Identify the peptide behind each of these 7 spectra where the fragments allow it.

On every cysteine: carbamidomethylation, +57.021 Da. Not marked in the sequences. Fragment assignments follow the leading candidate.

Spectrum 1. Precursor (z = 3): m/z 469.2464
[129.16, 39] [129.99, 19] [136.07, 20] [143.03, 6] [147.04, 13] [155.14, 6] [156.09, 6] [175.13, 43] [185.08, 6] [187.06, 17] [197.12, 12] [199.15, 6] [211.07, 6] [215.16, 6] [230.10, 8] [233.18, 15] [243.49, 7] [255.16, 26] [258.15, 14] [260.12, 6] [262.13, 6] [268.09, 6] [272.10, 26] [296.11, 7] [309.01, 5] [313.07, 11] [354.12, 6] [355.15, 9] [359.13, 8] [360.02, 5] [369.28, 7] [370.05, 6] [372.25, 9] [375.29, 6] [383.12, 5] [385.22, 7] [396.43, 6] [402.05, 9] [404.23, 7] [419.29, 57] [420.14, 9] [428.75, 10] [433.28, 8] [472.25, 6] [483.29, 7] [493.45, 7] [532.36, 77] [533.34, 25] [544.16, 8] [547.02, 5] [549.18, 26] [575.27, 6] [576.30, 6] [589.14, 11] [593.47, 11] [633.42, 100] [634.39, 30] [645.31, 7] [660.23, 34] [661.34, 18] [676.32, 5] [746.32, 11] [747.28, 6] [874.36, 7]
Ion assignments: no ion series assigned
First choice: no confident match

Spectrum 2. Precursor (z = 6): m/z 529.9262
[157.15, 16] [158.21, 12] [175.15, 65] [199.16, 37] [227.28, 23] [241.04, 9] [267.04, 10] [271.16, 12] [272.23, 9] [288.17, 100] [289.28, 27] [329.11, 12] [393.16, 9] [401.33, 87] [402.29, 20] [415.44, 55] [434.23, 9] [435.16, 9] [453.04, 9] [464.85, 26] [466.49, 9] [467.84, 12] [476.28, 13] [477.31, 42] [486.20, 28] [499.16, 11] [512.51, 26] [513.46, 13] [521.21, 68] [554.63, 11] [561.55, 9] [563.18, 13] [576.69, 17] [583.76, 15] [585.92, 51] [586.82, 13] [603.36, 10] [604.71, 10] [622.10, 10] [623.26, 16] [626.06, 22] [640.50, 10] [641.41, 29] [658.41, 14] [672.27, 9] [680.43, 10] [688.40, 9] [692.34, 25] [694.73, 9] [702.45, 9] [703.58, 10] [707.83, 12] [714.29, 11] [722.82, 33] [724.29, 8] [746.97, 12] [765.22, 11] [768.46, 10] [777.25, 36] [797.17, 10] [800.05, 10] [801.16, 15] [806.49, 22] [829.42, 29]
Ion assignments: no ion series assigned
First choice: no peptide assigned

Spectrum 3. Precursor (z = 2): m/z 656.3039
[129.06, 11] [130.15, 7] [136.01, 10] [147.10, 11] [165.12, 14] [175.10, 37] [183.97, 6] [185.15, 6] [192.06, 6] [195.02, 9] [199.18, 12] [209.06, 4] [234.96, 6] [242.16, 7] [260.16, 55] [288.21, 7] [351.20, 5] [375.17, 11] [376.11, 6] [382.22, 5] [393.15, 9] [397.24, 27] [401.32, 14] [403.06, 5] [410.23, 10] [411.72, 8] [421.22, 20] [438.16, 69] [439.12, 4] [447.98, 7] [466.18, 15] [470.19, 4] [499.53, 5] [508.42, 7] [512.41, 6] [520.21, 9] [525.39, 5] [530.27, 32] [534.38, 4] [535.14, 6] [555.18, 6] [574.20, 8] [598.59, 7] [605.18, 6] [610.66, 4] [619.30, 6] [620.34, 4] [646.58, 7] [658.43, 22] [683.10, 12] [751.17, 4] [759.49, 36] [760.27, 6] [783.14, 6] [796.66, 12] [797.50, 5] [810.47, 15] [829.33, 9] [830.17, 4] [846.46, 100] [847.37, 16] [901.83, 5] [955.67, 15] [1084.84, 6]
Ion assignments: no ion series assigned
First choice: no reliable match

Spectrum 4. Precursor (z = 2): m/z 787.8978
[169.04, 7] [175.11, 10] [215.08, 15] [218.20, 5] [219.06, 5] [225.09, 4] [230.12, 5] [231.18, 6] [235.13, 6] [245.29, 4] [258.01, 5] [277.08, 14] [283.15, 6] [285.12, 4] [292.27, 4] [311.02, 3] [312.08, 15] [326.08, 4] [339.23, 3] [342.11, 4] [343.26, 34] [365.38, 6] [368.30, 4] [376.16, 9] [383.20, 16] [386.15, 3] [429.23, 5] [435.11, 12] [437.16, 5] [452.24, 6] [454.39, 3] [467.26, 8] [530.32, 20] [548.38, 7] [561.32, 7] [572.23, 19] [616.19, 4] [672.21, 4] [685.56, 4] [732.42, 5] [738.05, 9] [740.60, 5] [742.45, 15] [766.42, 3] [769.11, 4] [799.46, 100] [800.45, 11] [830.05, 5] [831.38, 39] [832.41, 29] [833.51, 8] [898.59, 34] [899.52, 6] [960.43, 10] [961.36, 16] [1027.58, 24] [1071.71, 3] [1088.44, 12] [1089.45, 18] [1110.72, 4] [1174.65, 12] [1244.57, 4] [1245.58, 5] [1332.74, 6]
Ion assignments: {"y1": 175.11, "b3-H2O": 283.15, "y3-H2O": 383.20, "b4": 429.23, "y4-H2O": 530.32, "y4": 548.38, "b7": 799.46, "b7 13C": 800.45, "b8": 898.59, "b8 13C": 899.52, "b9": 1027.58, "b10": 1174.65}
First choice: NGEQQELVEM[+15.9949]IIR
ID confidence: moderate, 80%

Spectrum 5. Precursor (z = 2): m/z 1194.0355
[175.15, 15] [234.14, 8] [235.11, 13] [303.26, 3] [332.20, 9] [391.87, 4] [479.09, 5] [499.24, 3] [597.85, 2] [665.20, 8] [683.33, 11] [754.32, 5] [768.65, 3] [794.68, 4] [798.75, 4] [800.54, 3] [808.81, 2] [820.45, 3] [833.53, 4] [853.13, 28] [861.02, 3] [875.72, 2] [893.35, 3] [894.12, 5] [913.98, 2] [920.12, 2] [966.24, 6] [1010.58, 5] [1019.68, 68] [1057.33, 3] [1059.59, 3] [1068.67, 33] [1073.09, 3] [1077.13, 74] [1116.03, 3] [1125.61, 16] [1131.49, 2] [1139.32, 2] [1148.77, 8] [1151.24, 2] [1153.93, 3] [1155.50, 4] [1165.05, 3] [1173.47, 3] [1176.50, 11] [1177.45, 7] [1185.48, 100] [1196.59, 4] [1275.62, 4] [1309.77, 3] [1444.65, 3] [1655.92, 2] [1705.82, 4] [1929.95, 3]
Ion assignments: no ion series assigned
First choice: no peptide assigned

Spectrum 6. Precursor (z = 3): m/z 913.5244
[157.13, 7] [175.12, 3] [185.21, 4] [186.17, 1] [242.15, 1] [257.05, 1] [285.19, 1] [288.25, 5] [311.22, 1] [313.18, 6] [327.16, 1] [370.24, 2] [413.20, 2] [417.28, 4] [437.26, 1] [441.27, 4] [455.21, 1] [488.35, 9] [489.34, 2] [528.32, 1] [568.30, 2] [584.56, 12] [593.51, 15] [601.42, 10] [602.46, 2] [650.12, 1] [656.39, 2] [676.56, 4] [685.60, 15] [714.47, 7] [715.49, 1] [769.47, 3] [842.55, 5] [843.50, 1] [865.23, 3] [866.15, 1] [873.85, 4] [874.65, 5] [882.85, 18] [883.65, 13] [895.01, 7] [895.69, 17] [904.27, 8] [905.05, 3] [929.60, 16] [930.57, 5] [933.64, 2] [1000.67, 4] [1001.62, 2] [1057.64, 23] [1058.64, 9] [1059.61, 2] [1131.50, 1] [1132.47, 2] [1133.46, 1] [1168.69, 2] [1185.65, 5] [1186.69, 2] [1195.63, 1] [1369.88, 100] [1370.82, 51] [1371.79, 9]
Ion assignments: no ion series assigned
First choice: unknown

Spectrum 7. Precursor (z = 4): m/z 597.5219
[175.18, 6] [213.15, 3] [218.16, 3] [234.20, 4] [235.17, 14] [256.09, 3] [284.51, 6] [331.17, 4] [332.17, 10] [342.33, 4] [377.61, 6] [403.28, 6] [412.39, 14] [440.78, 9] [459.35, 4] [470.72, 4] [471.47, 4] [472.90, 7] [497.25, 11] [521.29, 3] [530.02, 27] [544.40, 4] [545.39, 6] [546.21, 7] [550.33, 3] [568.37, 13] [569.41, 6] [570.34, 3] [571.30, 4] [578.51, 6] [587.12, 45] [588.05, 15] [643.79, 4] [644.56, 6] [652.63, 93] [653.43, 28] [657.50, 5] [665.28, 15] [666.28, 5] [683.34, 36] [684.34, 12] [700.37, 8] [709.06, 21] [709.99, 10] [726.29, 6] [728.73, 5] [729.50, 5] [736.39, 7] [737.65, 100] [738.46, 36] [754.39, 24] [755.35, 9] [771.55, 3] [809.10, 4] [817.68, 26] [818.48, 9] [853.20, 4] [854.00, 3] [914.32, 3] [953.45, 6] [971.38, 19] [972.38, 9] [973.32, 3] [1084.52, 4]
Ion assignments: {"y1": 175.18, "b2": 235.17, "y2": 331.17, "b3-H2O": 332.17, "b6 2+": 342.33, "y3": 459.35, "b4": 497.25, "y8 2+": 530.02, "b5-H2O": 550.33, "b5": 568.37, "b5 13C": 569.41, "y4-NH3": 571.30, "y9 2+": 587.12, "y10 2+": 652.63, "b12 2+ or b6-H2O": 665.28, "b6": 683.34, "b6 13C": 684.34, "y11 2+": 709.06, "b7-H2O": 736.39, "y12 2+": 737.65, "b7": 754.39, "b7 13C": 755.35, "y13 2+": 817.68, "b8": 914.32, "b9-H2O": 953.45, "b9": 971.38, "b9 13C": 972.38, "b10": 1084.52}
First choice: HPDFADACGLMNNNIEEQRR
ID confidence: very strong, 99%
Precursor error: +1.8 ppm; Matched intensity: 68%

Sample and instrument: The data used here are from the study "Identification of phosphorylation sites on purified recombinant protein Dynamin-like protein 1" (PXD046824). The analysed material came from Homo sapiens. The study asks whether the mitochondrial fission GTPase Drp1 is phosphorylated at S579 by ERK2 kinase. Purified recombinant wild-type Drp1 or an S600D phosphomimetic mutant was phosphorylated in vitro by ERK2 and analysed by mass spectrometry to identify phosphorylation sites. SDS-PAGE gel bands reduced (TCEP), alkylated (iodoacetamide), in-gel trypsin digested; nanoAcquity UPLC on CSH C18, 60 min gradient; Orbitrap Fusion top-speed DDA, Orbitrap MS1 at 240,000, HCD with ion trap MS/MS. The experiment used Orbitrap Fusion as its mass spectrometer. Fragment masses are of low resolution, good to about 0.5 m/z.